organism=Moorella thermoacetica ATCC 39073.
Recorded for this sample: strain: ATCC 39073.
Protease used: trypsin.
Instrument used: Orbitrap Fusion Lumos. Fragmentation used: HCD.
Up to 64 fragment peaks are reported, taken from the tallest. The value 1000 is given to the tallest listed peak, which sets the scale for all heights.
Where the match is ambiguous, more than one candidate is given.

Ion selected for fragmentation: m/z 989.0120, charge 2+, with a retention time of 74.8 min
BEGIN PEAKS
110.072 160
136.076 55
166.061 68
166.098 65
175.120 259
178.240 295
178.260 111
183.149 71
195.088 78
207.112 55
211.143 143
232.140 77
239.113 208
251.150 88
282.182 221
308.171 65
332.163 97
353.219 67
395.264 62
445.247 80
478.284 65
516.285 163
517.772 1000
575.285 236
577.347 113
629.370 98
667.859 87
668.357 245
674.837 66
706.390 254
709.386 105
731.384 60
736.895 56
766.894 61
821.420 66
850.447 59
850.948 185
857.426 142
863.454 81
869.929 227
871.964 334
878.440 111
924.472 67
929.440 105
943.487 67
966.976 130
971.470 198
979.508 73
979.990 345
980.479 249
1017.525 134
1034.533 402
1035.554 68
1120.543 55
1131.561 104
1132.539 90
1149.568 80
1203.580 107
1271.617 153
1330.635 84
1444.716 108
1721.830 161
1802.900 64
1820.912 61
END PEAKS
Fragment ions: y1 = 175.120 | y2 = 232.140 | y4 = 478.284 | y5 = 577.347 | y6 = 706.390 | y7 = 821.420 | y9 = 1034.533 | y9(2+) = 517.772 | y10 = 1149.568 | y10(2+) = 575.285 | y12(2+) = 674.837 | y13(2+) = 731.384 | y14(2+) = 766.894 | y16(2+) = 871.964 | b3 = 332.163 | b4 = 445.247 | b5 = 516.285 | b6 = 629.370 | b9 = 943.487 | b12 = 1271.617 | b17 = 1802.900 | y9-NH3 = 1017.525 | y10-H2O = 1131.561 | y10-NH3 = 1132.539 | y11-NH3 = 1203.580 | y12-H2O = 1330.635 | y13-NH3 = 1444.716 | y16-NH3(2+) = 863.454 | a2 = 207.112 | precursor-H2O(2+) = 979.990 | int PL-CO = 183.149 | int PL = 211.143 | int PLA = 282.182 | int PLAI = 395.264 | imm(Y) = 136.076
Peptide: AYPLAIQADGRDEVFVGR (confidence 99%)
Mods: none; Elemental formula: C88H137N25O27; Monoisotopic mass: 1976.0116 Da; Precursor mass error: -1.1 ppm; Share of listed intensity explained: 60%; Backbone bonds with an ion: 13 of 17; Measured neutral mass: 1976.009 Da; Order taken from the database: A1-Y2, Q7-A8, G10-R11, F15-V16